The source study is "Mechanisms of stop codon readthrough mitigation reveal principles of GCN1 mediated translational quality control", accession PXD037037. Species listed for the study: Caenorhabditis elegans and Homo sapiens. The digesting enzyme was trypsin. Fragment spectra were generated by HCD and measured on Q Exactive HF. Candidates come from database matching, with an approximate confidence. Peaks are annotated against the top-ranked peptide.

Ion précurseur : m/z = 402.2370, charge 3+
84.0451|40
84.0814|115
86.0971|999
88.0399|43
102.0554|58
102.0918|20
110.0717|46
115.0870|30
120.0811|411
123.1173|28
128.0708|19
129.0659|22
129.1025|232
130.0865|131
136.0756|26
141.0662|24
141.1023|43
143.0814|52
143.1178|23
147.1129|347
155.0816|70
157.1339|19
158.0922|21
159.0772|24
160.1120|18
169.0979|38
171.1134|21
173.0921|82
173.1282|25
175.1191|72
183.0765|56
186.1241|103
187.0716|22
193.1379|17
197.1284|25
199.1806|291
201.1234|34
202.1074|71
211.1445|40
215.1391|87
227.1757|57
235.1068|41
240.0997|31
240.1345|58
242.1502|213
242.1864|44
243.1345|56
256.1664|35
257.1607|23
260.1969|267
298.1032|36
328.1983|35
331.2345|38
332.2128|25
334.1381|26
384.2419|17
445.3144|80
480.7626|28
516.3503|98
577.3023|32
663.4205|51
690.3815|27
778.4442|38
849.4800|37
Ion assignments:
y1	147.1129
y2	260.1969
y3	445.3144
y4	516.3503
y5	663.4205
y5^2+	332.2128
y6	778.4442
y7	849.4800
b2	227.1757
y1-H2O	129.1025
y1-NH3	130.0865
y2-H2O	242.1864
y8-H2O^2+	480.7626
a2	199.1806
internal AD-CO	159.0772
internal AD	187.0716
internal IE-CO	215.1391
internal IE	243.1345
internal AK(+57.02)	257.1607
internal ADF	334.1381
imm E-H2O	84.0451
imm K-NH3	84.0814
imm L/I	86.0971
imm D	88.0399
imm E	102.0554
imm F	120.0811
Leading candidate: LIEADFAK(+57.02)LK (90%)
Modifications: carbamidomethylation on K8
Chemical formula: C56H93N13O16
Calculated mass: 1203.6863 Da
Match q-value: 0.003
Protein match: Large ribosomal subunit protein uL3 (rpl-3, P50880)
Residues: 145-154
Species: Caenorhabditis elegans
Precursor neutral mass: 1203.689 Da